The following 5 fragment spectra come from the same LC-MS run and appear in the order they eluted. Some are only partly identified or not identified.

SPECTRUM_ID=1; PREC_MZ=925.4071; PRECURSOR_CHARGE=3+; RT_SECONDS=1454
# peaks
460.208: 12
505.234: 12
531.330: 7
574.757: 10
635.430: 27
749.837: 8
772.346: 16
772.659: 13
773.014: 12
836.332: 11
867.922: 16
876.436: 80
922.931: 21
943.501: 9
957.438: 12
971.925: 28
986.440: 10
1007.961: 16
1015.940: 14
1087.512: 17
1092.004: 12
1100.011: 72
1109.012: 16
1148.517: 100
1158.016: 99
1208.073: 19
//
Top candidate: LSSGDPSTSPSLSQTT[Phospho]PSKDTDDQSR
Estimated confidence: 0.30
Alternatives: LSSGDPSTSPSLS[Phospho]QTTPSKDTDDQSR (confidence 0.10); LSSGDPSTSPS[Phospho]LSQTTPSKDTDDQSR (confidence 0.10); LSSGDPSTSPSLSQT[Phospho]TPSKDTDDQSR (confidence 0.05)
Positional isomers that this scan does not fully resolve.
Peak assignments (best match):
* 1148.517 = y10
* 1158.016 = y21 2+
* 971.925 = y17 2+
* 922.931 = y17-H3PO4 2+
* 1109.012 = y21-H3PO4 2+
* 460.208 = b5
* 505.234 = y4
* 836.332 = y7
* 574.757 = y10 2+

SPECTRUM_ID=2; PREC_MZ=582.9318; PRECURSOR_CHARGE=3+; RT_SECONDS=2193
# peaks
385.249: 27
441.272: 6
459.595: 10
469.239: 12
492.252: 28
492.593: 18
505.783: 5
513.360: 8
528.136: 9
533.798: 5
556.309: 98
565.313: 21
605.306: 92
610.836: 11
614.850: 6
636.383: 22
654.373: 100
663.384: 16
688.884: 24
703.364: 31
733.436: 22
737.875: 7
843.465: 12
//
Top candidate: SSS[Phospho]PVTELASRS[Phospho]PIR
Estimated confidence: 0.70
Alternatives: SSS[Phospho]PVTELAS[Phospho]RSPIR (confidence 0.15)
Positional isomers that this scan does not fully resolve.
Protein match: Serine/arginine repetitive matrix protein 2 (SRRM2, Q9UQ35)
Peak assignments (best match):
* 654.373 = y12-H3PO4 2+
* 556.309 = y10-H3PO4 2+
* 605.306 = y10 2+
* 703.364 = y12 2+
* 385.249 = y3
* 737.875 = y13-H3PO4 2+
* 441.272 = y8-H3PO4 2+
* 505.783 = y9-H3PO4 2+

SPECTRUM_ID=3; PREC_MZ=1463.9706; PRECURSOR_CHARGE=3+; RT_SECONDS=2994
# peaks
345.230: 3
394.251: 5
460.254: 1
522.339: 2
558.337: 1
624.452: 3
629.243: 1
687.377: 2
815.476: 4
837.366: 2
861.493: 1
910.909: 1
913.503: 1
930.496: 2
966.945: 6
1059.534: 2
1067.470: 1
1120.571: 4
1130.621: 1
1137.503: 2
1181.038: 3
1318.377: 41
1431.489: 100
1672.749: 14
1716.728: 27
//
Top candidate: [Gln->pyro-Glu]-QVEPPAKKPATPAEDDEDDDIDLFGS[Phospho]DNEEEDKEAAQLR
Estimated confidence: 0.60
Peak assignments:
* 1672.749 = y15-H3PO4
* 966.945 = y17-H3PO4 2+
* 815.476 = y7
* 1059.534 = y9
* 930.496 = y8
* 687.377 = y6
* 558.337 = y5
* 1130.621 = b11
* 861.493 = b8

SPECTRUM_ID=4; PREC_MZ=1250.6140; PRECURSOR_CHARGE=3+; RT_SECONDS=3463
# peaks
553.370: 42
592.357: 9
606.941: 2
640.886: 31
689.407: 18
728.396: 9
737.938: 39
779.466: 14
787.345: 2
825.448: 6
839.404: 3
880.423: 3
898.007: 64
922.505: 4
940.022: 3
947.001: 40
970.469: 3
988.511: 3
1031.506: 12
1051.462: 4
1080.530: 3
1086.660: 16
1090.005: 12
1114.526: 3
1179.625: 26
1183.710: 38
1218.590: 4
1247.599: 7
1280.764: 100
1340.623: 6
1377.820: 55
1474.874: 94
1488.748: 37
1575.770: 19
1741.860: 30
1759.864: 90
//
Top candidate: KPSKYPLC[Carbamidomethyl]SADAAVSTT[Phospho]PPGS[Phospho]PPPPPPLPEPPVLK
Estimated confidence: 0.60
Alternatives: KPSKYPLC[Carbamidomethyl]SADAAVS[Phospho]TTPPGS[Phospho]PPPPPPLPEPPVLK (confidence 0.15); KPSKYPLC[Carbamidomethyl]SADAAVST[Phospho]TPPGS[Phospho]PPPPPPLPEPPVLK (confidence 0.05)
Positional isomers that this scan does not fully resolve.
Protein match: Death-inducer obliterator 1 (DIDO1, Q9BTC0)
Peak assignments (best match):
* 1280.764 = y12
* 1474.874 = y14
* 1759.864 = b17-H3PO4
* 898.007 = y18-H3PO4 2+
* 1377.820 = y13
* 553.370 = y5
* 947.001 = y18 2+
* 737.938 = y14 2+
* 1183.710 = y11
* 1488.748 = b14
* 640.886 = y12 2+
* 1575.770 = b15
* 689.407 = y13 2+
* 1086.660 = y10
* 779.466 = y7
* 592.357 = y11 2+
* 1247.599 = b11
* 988.511 = y19-H3PO4 2+

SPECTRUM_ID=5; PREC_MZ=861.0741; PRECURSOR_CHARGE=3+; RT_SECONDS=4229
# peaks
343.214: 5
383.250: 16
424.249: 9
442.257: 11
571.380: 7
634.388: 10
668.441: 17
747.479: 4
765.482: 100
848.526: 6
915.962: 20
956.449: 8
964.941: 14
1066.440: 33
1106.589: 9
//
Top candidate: ASLVALPEQTAS[Phospho]EEET[Phospho]PPPLLTK
Estimated confidence: 0.40
Alternatives: ASLVALPEQT[Phospho]ASEEET[Phospho]PPPLLTK (confidence 0.20); AS[Phospho]LVALPEQTASEEET[Phospho]PPPLLTK (confidence 0.15); ASLVALPEQT[Phospho]AS[Phospho]EEETPPPLLTK (confidence 0.05)
Positional isomers that this scan does not fully resolve.
Protein match: Apoptotic chromatin condensation inducer in the nucleus (ACIN1, Q9UKV3)
Peak assignments (best match):
* 765.482 = y7
* 668.441 = y6
* 383.250 = y7 2+
* 964.941 = y17-H3PO4 2+
* 634.388 = b7-H2O
* 1106.589 = y10-H3PO4
* 424.249 = b5-H2O
* 571.380 = y5
* 848.526 = y8-H3PO4
* 747.479 = y7-H2O

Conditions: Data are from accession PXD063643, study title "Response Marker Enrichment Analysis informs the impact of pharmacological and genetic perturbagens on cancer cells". Sample organism: Homo sapiens. The proteins were cleaved with trypsin. Instrument used: Q Exactive.